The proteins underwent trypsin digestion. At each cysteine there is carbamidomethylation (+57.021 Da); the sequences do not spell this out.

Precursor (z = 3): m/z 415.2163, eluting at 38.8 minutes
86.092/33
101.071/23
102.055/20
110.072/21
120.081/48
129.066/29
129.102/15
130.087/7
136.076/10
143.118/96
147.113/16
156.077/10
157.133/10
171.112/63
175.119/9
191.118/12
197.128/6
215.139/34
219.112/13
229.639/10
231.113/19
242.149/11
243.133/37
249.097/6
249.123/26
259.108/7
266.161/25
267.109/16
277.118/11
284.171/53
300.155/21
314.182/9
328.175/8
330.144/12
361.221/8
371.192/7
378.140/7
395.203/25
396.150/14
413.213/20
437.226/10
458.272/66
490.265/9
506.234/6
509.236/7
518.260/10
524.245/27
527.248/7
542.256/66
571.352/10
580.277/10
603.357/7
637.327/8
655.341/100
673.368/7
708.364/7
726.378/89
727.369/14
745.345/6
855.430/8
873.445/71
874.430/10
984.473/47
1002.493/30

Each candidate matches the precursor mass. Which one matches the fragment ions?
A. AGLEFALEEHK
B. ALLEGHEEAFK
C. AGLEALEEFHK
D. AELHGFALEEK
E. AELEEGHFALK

A, sequence AGLEFALEEHK.

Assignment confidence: secure
Ion assignments:
a2 101.071
imm E 102.055
imm H 110.072
imm F 120.081
b2 129.066
y1-H2O 129.102
y1-NH3 130.087
internal-GL-CO 143.118
y1 147.113
internal-GL 171.112
internal-FA-CO 191.118
internal-LE-CO 215.139
internal-FA 219.112
b3 242.149
internal-LE 243.133
internal-EH-H2O 249.097
internal-EF-CO 249.123
internal-EF-H2O 259.108
y2-H2O 266.161
internal-EH 267.109
internal-EF 277.118
y2 284.171
internal-GLE 300.155
y5 2+ 328.175
b4 371.192
internal-EEH-H2O 378.140
y3-H2O 395.203
internal-EEH 396.150
y3 413.213
y7 2+ 437.226
a5 490.265
internal-LEEH 509.236
b5 518.260
y4-H2O 524.245
y4 542.256
y5-H2O 637.327
y5 655.341
y6-H2O 708.364
y6 726.378
y7-H2O 855.430
y7 873.445
y8-H2O 984.473
y8 1002.493